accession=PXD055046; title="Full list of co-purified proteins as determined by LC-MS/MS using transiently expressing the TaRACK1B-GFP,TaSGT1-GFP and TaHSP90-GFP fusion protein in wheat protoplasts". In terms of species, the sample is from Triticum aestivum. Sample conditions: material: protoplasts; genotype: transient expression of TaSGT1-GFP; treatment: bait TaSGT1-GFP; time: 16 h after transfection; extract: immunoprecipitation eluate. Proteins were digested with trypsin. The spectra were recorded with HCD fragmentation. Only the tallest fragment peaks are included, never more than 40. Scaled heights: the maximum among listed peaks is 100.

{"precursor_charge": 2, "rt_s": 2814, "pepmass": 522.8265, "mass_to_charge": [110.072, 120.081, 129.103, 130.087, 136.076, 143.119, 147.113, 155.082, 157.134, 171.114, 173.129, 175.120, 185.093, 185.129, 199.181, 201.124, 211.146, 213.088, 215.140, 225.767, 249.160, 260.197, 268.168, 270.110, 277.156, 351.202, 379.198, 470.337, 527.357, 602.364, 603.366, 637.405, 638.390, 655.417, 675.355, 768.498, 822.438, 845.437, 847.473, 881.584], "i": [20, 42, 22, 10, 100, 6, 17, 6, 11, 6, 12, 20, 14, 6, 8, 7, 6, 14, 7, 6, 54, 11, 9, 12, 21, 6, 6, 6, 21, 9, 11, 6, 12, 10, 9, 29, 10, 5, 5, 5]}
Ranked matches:
1. YLLQGPLLK (prob. 99%)
Molecular formula: C51H85N11O12
Share of listed intensity explained: 57%
Bond coverage: 7 of 8
Explained peaks:
147.113  y1
260.197  y2
470.337  y4
527.357  y5
655.417  y6
768.498  y7
881.584  y8
277.156  b2
129.103  y1-H2O
130.087  y1-NH3
638.390  y6-NH3
249.160  a2
155.082  int. GP
211.146  int. PL
268.168  int. GPL
136.076  imm(Y)